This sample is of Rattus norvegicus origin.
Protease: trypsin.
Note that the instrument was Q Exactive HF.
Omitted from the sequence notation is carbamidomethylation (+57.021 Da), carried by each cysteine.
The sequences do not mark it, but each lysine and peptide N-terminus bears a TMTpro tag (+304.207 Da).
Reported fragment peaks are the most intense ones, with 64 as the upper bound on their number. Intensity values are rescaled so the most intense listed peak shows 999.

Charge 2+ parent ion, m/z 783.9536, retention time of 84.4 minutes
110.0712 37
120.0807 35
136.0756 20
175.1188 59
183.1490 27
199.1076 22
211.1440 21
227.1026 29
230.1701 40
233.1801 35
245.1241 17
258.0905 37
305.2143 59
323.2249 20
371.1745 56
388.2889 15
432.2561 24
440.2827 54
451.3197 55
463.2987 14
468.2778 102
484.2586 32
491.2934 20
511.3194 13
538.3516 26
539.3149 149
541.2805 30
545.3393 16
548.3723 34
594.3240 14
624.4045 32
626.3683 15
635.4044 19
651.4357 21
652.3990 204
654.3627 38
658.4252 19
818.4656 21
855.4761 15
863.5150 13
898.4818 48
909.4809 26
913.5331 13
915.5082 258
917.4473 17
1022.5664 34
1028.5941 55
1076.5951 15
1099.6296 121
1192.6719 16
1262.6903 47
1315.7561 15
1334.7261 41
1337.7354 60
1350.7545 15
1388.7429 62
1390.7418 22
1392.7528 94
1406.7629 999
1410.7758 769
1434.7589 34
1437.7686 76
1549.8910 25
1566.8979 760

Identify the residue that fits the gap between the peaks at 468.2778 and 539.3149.
The distance between the peaks is 71.0371, which fits the residue mass of alanine (A), 71.0371.

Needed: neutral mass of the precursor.
Multiplying (m/z − 1.00728) by 2 gives a neutral mass of 1565.893 Da.

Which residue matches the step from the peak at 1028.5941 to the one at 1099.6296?
A residue mass of 71.0371, that of alanine (A), matches the observed gap of 71.0355.

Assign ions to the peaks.
175.1188: y1, 432.2561: y4, 545.3393: y5, 658.4252: y6, 915.5082: y8, 1028.5941: y9, 1099.6296: y10, 468.2778: b1, 539.3149: b2, 652.3990: b3, 909.4809: b5, 1022.5664: b6, 1192.6719: b8, 245.1241: y2-NH3, 898.4818: y8-NH3, 440.2827: a1, 511.3194: a2, 624.4045: a3, 1566.8979: prec, 371.1745: int(IPC), 484.2586: int(IPCL), 541.2805: int(PCLIG), 654.3627: int(PCLIGI), 136.0756: imm. Y, 305.2143: cleaved tag

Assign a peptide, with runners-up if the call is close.
YAIPCLIGISR, 99%

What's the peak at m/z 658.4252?
The peak at m/z 658.4252 is y6: the last 6 residues (LIGISR), charge 1+.